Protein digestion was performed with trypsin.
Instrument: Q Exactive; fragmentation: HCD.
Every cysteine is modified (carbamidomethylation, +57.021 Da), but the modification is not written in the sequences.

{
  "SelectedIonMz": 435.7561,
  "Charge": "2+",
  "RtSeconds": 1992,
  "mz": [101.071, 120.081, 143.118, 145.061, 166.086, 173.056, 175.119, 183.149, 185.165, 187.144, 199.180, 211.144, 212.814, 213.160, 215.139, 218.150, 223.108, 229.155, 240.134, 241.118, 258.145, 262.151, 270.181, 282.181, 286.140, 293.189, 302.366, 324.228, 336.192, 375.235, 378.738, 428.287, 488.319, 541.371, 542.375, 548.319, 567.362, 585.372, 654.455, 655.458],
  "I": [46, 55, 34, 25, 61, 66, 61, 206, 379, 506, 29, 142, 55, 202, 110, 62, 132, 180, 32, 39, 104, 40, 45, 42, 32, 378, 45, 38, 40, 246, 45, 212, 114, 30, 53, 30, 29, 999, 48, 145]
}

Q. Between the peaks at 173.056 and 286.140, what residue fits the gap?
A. The distance between the peaks is 113.084, which fits the residue mass of leucine or isoleucine (L/I), 113.084.

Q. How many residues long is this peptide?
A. A total of 8 residues.

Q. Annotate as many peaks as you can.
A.
mz,ion
175.119,y1
262.151,y2
375.235,y3
488.319,y4
585.372,y5
293.189,y5(2+)
173.056,b2
286.140,b3
567.362,y5-H2O
145.061,a2
258.145,a3
183.149,internal LP-CO
211.144,internal LP
324.228,internal LPI

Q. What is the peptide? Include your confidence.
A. N(+0.98)GLPILSR - 0.98

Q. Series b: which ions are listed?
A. b2 and b3.

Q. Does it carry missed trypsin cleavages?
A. No missed sites.

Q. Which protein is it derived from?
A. Alpha-2-macroglobulin (O6C86_16350, A0AAP3HGT9), residues 617 to 624; the same sequence is also encoded elsewhere (other genes: 4).

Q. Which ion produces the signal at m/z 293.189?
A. At m/z 293.189: y5(2+), corresponding to the last 5 residues (PILSR), charge 2+.